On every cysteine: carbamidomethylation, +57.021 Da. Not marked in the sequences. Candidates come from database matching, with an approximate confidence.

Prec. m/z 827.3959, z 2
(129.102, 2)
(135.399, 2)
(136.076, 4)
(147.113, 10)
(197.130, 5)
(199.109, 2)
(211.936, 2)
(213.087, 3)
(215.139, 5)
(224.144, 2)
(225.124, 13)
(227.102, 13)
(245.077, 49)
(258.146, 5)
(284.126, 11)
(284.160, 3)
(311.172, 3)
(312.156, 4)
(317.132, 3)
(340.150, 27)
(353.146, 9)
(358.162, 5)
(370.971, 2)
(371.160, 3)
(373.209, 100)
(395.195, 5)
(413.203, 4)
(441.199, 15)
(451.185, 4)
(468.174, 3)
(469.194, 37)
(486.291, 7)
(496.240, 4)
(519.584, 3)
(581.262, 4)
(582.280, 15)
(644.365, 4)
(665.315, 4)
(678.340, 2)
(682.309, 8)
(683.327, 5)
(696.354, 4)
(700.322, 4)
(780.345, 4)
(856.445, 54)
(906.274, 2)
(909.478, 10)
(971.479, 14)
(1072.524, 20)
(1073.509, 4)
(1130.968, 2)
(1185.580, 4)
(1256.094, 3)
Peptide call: (pyro)-QLDELTDPDASIPEK
Estimated confidence: high
Mods: cyclisation to pyroglutamate on the N-terminus | Elemental formula: C71H112N16O29 | Error: -0.5 ppm | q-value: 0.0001 | Protein: DNA topoisomerase I (LOC113493278, A0A7E5VFB6) | Position in protein: 753-767 | Precursor neutral mass: 1652.777 Da | Order taken from the database: Q1-L2, P8-D9, A10-S11, P13-E14
Interpreted peaks: [(373.209, "y3"), (856.445, "y8"), (245.077, "internal DE"), (469.194, "b4"), (340.150, "b3"), (1072.524, "y10"), (441.199, "a4"), (582.280, "b5"), (971.479, "y9"), (225.124, "b2"), (227.102, "internal PE"), (284.126, "internal PDA"), (147.113, "y1"), (486.291, "y4"), (197.130, "a2"), (358.162, "internal LDE"), (258.146, "y2-H2O"), (683.327, "b6"), (215.139, "internal LT"), (451.185, "b4-H2O"), (644.365, "y6"), (665.315, "b6-H2O"), (312.156, "a3"), (780.345, "b7-H2O"), (213.087, "internal DP"), (371.160, "internal PDAS"), (199.109, "internal PE-CO"), (129.102, "y1-H2O")]

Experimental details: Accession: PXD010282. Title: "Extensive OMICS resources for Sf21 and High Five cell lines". Species in the dataset: Spodoptera frugiperda and Trichoplusia ni. Proteins were subjected to digestion with trypsin. Charge deconvolution was applied to those fragments whose charge was readable.